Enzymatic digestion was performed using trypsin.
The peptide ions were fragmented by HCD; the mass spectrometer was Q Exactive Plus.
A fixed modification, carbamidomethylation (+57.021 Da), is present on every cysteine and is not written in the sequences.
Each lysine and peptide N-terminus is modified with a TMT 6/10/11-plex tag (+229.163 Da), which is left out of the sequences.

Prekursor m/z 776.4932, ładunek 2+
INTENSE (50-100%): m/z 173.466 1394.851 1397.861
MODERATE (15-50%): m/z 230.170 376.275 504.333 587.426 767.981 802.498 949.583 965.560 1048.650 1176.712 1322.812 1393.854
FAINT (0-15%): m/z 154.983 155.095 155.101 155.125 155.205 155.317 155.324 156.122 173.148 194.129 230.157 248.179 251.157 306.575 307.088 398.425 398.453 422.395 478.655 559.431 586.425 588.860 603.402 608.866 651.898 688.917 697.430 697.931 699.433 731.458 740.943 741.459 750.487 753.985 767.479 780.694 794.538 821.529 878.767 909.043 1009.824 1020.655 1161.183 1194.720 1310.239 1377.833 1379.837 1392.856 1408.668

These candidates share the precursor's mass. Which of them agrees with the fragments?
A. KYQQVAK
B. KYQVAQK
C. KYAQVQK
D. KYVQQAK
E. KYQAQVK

Option C.

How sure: 0.99
Ion assignments:
cleaved tag: 230.17
y(1): 376.28
y(2): 504.33
a(1): 559.43
b(1): 587.43
b(6)^2: 588.86
y(3): 603.40
y(4): 731.46
b(2): 750.49
prec-H2O^2: 767.48
prec-NH3^2: 767.98
y(5): 802.50
b(3): 821.53
b(4): 949.58
y(6): 965.56
a(5): 1020.66
b(5): 1048.65
b(6): 1176.71